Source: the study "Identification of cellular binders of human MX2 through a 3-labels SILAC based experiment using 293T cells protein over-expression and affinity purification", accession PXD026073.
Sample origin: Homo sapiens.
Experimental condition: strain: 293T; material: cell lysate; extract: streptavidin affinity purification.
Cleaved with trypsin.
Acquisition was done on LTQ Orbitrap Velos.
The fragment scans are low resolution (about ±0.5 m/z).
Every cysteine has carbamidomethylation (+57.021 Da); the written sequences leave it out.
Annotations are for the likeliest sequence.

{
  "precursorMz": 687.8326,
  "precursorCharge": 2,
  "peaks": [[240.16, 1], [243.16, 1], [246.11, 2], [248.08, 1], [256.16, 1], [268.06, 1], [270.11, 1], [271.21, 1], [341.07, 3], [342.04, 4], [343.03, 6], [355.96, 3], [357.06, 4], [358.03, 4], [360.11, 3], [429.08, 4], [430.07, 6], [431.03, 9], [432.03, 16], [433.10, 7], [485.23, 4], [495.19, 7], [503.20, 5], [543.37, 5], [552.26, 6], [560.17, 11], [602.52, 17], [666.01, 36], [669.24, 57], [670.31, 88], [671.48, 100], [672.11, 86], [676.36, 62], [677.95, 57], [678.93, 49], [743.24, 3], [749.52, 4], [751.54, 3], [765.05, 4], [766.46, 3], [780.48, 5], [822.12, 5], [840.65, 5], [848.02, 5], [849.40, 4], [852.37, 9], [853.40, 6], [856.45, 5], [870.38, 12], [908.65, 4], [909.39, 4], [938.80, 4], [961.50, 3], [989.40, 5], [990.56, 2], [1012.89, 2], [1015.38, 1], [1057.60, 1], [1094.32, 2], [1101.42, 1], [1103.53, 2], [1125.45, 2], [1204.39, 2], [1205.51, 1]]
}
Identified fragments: 256.16 -> y2, 343.03 -> y3, 485.23 -> y4-H2O, 503.20 -> y4, 552.26 -> y9^2, 560.17 -> b10^2, 666.01 -> y5, 852.37 -> y7, 853.40 -> y7 isotope, 989.40 -> y8, 990.56 -> y8 isotope, 1101.42 -> b10-H2O, 1103.53 -> y9
Best hit: AVTNHSVYCSTK[+8.0142] (confidence 99%)
Mods: a heavy SILAC label on K12 | Formula: C51[13C]6H91N15[15N]2O20S | Theoretical neutral mass: 1373.6489 Da | Intensity explained: 12% | Backbone bonds with an ion: 7 of 11 | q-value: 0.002 | Source protein: L-xylulose reductase (DCXR, Q7Z4W1) | Position in protein: 142-153 | Protein's organism: Homo sapiens | Order not fixed by the main ion series: A1-T3, S6-V7, T11-K12